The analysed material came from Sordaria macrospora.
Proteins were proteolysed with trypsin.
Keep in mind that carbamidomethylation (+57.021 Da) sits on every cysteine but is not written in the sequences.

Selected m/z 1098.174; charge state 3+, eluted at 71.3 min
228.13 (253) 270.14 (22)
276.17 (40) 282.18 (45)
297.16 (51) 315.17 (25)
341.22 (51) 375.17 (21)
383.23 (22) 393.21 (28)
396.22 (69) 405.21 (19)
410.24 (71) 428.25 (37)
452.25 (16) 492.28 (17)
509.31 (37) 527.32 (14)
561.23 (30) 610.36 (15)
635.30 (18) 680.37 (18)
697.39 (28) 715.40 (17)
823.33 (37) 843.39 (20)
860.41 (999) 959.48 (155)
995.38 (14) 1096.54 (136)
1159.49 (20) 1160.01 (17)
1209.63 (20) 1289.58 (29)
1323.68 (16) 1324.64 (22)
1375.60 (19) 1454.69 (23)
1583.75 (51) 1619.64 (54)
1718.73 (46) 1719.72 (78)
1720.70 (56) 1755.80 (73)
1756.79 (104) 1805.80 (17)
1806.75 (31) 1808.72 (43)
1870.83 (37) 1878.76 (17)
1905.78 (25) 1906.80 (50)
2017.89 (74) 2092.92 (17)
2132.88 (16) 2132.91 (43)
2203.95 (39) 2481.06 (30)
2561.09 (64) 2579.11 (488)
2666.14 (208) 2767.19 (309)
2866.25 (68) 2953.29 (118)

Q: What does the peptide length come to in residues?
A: Number of residues: 29.

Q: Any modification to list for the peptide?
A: No, none.

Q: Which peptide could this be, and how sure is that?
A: {"LNLSVTSPYNADFDGDEMNLHVPQTEETR": "99%"}

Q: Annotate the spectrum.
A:
b2: 228.13
y2: 276.17
internal NLS-H2O: 297.16
internal NLS: 315.17
b3: 341.22
internal PYN: 375.17
y3: 405.21
b4-H2O: 410.24
b4: 428.25
b5-H2O: 509.31
b5: 527.32
internal PYNAD: 561.23
b6-H2O: 610.36
y5: 635.30
b7-H2O: 697.39
b7: 715.40
y7-NH3: 843.39
y7: 860.41
y8: 959.48
y9: 1096.54
y10: 1209.63
y12: 1454.69
y13: 1583.75
y15: 1755.80
y15 iso1: 1756.79
y16: 1870.83
y17: 2017.89
y18: 2132.91
y19: 2203.95
y21: 2481.06
y22-NH3: 2561.09